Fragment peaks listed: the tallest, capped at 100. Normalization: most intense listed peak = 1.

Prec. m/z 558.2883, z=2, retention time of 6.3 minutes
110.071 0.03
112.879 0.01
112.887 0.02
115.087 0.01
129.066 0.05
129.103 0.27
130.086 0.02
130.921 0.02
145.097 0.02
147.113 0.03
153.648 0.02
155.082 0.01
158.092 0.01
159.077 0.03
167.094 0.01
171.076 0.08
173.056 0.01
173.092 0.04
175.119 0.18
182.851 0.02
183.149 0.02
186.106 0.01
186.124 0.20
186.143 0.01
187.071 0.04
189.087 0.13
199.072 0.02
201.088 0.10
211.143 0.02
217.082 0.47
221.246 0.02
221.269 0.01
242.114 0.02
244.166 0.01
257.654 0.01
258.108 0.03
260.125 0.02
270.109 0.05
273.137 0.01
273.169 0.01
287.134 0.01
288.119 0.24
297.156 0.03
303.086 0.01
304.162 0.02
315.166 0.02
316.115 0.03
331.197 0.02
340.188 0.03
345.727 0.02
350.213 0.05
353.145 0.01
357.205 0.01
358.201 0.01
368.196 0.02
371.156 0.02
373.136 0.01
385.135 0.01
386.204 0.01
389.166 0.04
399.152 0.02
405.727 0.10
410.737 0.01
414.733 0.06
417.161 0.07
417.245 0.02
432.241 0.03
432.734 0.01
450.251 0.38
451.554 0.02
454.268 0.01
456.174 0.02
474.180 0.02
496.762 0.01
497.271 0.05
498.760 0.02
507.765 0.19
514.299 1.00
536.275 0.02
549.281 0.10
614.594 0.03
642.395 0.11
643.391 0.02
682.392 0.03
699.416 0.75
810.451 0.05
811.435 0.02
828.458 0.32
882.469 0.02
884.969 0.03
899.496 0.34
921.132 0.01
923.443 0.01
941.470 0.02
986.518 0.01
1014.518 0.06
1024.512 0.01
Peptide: TDAEGKPLER [99%]
Modifications: none
Molecular formula: C46H78N14O18
Mass error: +0.2 ppm
Bonds covered: 9 of 9
Protein: Elongation factor 2 (EFT1, P32324)
Location: 262-271
Peptide ends: one end was not made by the enzyme
Order not fixed by the main ion series: none
Peak labels: y1 at 175.119; y2 at 304.162; y3 at 417.245; y4 at 514.299; y5 at 642.395; y6 at 699.416; y6++ at 350.213; y7 at 828.458; y7++ at 414.733; y8 at 899.496; y8++ at 450.251; y9 at 1014.518; y9++ at 507.765; b2 at 217.082; b3 at 288.119; b4 at 417.161; b5 at 474.180; y1-NH3 at 158.092; y2-NH3 at 287.134; y4-NH3 at 497.271; y6-NH3 at 682.392; y7-H2O at 810.451; y7-NH3 at 811.435; y7-H2O++ at 405.727; y8-NH3 at 882.469; y9-H2O++ at 498.760; b2-H2O at 199.072; b3-H2O at 270.109; b4-H2O at 399.152; b5-H2O at 456.174; b9-H2O at 923.443; a2 at 189.087; a3 at 260.125; a4 at 389.166; precursor-H2O++ at 549.281; int. DA-CO at 159.077; int. AE-CO at 173.092; int. PL-CO at 183.149; int. GK at 186.124; int. DA at 187.071; int. AE at 201.088; int. PL at 211.143; int. AEG at 258.108; int. EGK-H2O at 297.156; int. EGK at 315.166; int. DAE at 316.115; int. PLE at 340.188; int. DAEG at 373.136; int. AEGK at 386.204

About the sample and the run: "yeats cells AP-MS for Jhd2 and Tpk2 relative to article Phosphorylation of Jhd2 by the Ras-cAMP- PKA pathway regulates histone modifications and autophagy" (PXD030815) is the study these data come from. Taxonomy: Saccharomyces cerevisiae. The sample: material: affinity-purified protein complexes from cell lysate; medium: YPD rich medium; time: grown to OD600 1.0; extract: anti-FLAG or IgG bead affinity purification, on-bead trypsin digest. Digested with trypsin. Mass spectrometer: Q Exactive HF. Fragmentation method: HCD.